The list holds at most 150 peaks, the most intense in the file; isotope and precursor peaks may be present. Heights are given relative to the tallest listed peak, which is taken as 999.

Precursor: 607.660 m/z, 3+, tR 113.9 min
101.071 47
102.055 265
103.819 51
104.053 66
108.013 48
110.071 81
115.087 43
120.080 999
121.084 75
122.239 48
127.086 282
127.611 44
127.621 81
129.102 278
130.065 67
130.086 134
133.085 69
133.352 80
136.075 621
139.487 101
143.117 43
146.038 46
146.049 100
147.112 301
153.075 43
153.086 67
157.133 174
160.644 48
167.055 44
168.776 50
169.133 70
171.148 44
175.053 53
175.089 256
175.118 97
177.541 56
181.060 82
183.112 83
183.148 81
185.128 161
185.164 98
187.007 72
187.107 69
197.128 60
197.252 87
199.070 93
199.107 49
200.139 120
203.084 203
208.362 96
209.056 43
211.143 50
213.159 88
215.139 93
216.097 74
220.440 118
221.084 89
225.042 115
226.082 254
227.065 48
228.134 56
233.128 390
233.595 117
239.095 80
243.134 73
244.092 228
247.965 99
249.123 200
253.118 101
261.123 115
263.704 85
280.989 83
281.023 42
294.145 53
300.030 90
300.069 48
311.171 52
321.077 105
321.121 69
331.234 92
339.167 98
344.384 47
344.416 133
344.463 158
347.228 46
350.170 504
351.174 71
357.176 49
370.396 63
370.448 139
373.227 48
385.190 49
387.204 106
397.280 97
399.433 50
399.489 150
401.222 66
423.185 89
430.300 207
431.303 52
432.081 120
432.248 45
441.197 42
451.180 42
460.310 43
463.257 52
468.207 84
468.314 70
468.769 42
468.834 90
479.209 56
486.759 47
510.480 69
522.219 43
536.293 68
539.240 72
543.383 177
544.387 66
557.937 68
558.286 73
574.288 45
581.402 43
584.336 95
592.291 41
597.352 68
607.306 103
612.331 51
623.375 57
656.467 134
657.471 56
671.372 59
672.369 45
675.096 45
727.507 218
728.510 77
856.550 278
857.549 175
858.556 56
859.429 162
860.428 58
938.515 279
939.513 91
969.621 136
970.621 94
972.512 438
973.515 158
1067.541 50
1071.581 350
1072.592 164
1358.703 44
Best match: AMVSKGDLGLVIACLPYA (high, 90%)
Modified residues: none; Explained intensity: 22%; Bonds covered: 7 of 17; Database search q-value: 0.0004; From protein: Large ribosomal subunit protein bL35 (rpmI, P0A7Q2); Location: 48-65; Precursor neutral mass: 1819.958 Da; Order taken from the database: A1-M2, V3-G9, I12-C14, Y17-A18
Assigned peaks: {"104.05": "imm(M)", "136.08": "imm(Y)", "175.09": "a2+", "203.08": "b2+", "253.12": "y2+", "350.17": "y3+", "351.17": "y3+ isotope", "385.19": "int. ACLP", "387.20": "int. VIAC", "397.28": "int. LVIA", "401.22": "int. IACL", "463.26": "y4+", "486.76": "b10++", "536.29": "b11++", "859.43": "b9+", "860.43": "b9+ isotope", "972.51": "b10+", "973.52": "b10+ isotope", "1071.58": "b11+", "1072.59": "b11+ isotope", "1358.70": "b14+"}
Probable co-eluting peptide: ENLEALLVALK [z=2] - y1+ 147.11, b2+ 244.09, y3+ 331.23, b3+ 357.18, y4+ 430.30, y5+ 543.38, y6+ 656.47, y7+ 727.51, y8+ 856.55

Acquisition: Protease for the digest: trypsin. Spectrometer: Q Exactive.